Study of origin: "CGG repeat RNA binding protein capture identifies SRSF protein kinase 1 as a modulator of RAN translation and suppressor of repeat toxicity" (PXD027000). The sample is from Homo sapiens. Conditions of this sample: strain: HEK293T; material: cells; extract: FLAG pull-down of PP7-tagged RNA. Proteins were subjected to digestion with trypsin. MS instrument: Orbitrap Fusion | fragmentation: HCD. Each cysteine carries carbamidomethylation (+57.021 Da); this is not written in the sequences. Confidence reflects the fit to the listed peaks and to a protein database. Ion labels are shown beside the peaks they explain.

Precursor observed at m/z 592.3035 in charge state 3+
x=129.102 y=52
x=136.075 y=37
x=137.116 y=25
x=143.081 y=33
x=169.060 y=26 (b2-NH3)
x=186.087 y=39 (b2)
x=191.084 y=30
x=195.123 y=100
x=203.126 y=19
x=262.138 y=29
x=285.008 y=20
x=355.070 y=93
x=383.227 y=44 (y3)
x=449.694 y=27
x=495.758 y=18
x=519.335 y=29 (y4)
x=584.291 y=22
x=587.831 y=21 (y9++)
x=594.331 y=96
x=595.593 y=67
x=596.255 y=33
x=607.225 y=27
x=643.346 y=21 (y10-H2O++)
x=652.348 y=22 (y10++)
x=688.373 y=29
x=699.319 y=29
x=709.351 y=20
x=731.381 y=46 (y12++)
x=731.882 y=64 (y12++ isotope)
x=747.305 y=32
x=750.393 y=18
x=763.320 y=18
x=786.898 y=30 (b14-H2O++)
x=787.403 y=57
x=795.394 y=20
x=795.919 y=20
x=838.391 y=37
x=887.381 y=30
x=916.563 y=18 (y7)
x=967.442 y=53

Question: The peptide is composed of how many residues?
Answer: Its length is 15 residues.

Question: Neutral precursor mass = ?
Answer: 1773.889 Da, the result of (m/z minus 1.00728) times 3.

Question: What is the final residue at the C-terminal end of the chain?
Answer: Arginine, R.

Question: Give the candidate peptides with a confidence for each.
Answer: GQQSAEEENFK(+8)K(+8)PTR(+10) (confidence 99%)

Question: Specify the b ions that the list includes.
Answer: b2.

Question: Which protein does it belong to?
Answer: Mortality factor 4-like protein 2 (MORF4L2, Q15014), residues 12 to 26.

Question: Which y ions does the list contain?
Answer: y3, y4, y7, y9, y10 and y12.

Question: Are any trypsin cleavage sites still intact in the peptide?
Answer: No missed sites.